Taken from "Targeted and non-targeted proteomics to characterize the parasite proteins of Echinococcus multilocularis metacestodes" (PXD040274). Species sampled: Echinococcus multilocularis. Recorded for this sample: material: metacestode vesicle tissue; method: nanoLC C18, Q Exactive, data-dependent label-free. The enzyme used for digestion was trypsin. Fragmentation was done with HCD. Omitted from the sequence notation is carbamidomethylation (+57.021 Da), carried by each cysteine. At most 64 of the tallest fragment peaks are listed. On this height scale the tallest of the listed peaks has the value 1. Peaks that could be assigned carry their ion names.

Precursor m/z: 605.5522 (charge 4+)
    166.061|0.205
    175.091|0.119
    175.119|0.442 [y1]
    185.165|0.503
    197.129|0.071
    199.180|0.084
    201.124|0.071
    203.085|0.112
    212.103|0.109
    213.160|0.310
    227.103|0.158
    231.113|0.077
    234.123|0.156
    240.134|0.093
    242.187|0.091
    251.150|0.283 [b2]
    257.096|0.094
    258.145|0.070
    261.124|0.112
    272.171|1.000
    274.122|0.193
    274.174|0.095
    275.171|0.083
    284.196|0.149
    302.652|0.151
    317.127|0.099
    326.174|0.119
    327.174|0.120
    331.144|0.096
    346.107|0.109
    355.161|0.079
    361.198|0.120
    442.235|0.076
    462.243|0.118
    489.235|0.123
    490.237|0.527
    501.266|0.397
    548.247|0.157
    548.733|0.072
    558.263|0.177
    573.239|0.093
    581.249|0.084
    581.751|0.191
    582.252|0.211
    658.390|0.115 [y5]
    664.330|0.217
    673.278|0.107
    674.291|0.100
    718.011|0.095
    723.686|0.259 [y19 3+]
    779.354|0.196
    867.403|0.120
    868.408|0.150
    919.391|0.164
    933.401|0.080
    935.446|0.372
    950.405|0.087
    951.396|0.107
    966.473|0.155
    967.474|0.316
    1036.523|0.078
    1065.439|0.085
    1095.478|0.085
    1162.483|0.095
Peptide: IHPGDDSGRHNDANFKEQLLR (about even, 60%); another sequence or form (about even, 40%)